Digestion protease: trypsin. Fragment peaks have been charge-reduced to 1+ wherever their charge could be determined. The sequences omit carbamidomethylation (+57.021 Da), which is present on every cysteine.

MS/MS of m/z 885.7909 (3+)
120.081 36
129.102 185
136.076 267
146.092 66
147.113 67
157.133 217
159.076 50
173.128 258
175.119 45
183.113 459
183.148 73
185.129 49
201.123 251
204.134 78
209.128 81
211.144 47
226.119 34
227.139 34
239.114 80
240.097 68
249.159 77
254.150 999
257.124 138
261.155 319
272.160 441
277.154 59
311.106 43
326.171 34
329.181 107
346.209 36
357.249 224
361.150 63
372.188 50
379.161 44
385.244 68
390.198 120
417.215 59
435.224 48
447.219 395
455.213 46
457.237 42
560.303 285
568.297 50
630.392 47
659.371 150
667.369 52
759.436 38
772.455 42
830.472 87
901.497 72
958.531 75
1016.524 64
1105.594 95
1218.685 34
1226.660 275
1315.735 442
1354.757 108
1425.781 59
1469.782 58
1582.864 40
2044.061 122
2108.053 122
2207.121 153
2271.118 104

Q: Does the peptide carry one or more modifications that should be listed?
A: Yes. Mods: oxidation on M10.

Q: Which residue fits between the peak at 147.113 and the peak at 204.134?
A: Observed difference: 57.021. Matching residue: glycine (G). Residue mass: 57.021.

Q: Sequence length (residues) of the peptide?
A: Its length is 25 residues.

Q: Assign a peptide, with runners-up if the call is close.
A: LSAIYGGTYM(+15.99)LDKPIDEIVLGEGGK, 99%

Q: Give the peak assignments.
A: 254.150 = b3-H2O | 183.113 = b2-H2O | 272.160 = b3 | 447.219 = y5 | 261.155 = y3 | 560.303 = y6 | 1226.660 = y12 | 136.076 = imm(Y) | 173.128 = a2 | 201.123 = b2 | 357.249 = a4 | 157.133 = internal AI-CO | 129.102 = y1-H2O | 2207.121 = y21-CH4SO | 659.371 = y7 | 2044.061 = y20-CH4SO | 2108.053 = y20 | 390.198 = y4 | 1354.757 = y13 | 2271.118 = y21 | 204.134 = y2 | 249.159 = internal IY-CO | 183.148 = internal PI-CO | 901.497 = y9 | 385.244 = b4 | 147.113 = y1 | 1016.524 = y10 | 277.154 = internal IY | 1469.782 = y14 | 667.369 = internal PIDEIV | 568.297 = internal PIDEI | 372.188 = y4-H2O | 159.076 = internal SA | 185.129 = internal AI | 435.224 = internal SAIY | 211.144 = internal PI | 455.213 = internal PIDE | 379.161 = internal YGGT | 311.106 = internal YM(+15.99) | 772.455 = y8 | 1582.864 = y15 | 326.171 = internal PID

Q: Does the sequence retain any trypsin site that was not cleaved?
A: None.

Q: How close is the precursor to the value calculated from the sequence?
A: theoretical_mz=885.7911; error=-0.2 ppm.

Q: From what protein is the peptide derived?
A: Rab GDP dissociation inhibitor (LOC118263272, A0A2H1WXM1, Spodoptera frugiperda), residues 240 to 264; number of other genes with the same peptide: 1.

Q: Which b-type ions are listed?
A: b2, b3 and b4.